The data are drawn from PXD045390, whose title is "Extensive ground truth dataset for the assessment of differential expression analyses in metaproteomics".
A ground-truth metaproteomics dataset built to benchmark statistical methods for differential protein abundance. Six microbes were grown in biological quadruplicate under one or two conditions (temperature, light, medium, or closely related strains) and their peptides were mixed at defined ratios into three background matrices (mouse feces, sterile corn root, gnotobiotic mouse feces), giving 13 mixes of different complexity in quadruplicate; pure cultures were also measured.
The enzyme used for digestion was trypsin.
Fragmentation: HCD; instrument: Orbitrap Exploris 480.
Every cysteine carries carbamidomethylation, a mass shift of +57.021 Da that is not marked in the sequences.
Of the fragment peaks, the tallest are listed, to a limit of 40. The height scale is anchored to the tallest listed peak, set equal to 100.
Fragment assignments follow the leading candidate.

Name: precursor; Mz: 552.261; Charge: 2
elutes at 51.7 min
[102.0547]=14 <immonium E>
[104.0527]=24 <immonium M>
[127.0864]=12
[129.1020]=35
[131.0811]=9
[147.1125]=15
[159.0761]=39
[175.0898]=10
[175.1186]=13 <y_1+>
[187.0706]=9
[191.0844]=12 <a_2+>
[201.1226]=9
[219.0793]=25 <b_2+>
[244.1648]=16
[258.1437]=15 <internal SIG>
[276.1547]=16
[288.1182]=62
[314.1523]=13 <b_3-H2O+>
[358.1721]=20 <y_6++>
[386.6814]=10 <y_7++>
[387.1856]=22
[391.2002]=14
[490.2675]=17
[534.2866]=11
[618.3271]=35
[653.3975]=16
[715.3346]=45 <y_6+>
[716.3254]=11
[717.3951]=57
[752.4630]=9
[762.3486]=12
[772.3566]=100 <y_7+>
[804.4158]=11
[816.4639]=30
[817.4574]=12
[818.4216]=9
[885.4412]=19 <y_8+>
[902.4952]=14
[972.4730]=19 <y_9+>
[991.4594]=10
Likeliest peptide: MSIGPEEANR (0.99)
Modifications: none | Chemical formula: C44H74N14O17S | Theoretical neutral mass: 1102.5077 Da | Intensity explained: 39% | Backbone bonds with an ion: 5 of 9 | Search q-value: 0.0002 | Precursor neutral mass: 1102.507 Da
Another precursor seems to contribute: TGEVVQVM[Oxidation]PK, charge 2, m/z 552.29; its peaks: y_1+ 147.1125, b_2+ 159.0761, y_2+ 244.1648, b_3+ 288.1182, b_4+ 387.1856, y_3+ 391.2002, y_4+ 490.2675, y_5+ 618.3271, y_6+ 717.3951, y_7+ 816.4639